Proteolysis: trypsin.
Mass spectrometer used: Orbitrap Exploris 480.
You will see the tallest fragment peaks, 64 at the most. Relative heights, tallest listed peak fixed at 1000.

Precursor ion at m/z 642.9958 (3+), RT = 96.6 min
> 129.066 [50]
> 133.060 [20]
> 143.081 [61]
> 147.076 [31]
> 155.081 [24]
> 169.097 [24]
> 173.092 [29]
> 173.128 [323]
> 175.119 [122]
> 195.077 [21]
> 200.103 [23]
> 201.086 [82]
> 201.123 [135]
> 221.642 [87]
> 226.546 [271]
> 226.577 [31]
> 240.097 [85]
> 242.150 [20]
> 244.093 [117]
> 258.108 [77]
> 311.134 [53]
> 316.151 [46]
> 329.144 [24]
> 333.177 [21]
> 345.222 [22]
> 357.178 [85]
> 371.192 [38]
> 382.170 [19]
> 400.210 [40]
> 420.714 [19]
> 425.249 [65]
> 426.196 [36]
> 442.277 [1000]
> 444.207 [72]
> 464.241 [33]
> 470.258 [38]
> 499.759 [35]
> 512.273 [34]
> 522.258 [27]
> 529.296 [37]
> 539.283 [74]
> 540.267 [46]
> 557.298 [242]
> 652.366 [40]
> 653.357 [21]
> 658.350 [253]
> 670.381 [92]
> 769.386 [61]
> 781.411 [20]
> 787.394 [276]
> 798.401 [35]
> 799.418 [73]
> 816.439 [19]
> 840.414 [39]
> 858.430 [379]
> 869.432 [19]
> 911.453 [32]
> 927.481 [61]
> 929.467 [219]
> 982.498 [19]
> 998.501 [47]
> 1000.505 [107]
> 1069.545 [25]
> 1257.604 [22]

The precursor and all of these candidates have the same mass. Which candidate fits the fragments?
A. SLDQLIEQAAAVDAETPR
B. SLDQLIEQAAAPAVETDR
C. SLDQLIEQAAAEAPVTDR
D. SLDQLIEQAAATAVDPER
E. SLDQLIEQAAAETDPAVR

Chosen: E (SLDQLIEQAAAETDPAVR). A count of matched b and y ions gives 15 for A, 15 for B, 16 for C, 15 for D and 18 for E.

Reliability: 0.99
Explained peaks: 143.081: AA internal | 169.097: PA internal | 173.092: AE-CO internal | 173.128: a2 | 175.119: y1 | 200.103: QA internal | 201.086: AE internal | 201.123: b2 | 221.642: y4^2 | 240.097: EQ-H2O internal | 242.150: QL internal | 244.093: DQ internal | 258.108: EQ internal | 311.134: EQA-H2O internal | 316.151: b3 | 329.144: EQA internal | 345.222: y3 | 357.178: LDQ internal | 371.192: IEQ internal | 420.714: y8-H2O^2 | 425.249: y4-NH3 | 426.196: b4-H2O | 442.277: y4 | 444.207: b4 | 470.258: LDQL internal | 529.296: a5 | 539.283: b5-H2O | 540.267: b5-NH3 | 557.298: b5 | 652.366: b6-H2O | 658.350: y6 | 670.381: b6 | 769.386: y7-H2O | 781.411: b7-H2O | 787.394: y7 | 799.418: b7 | 840.414: y8-H2O | 858.430: y8 | 911.453: y9-H2O | 927.481: b8 | 929.467: y9 | 982.498: y10-H2O | 1000.505: y10 | 1069.545: b10 | 1257.604: y12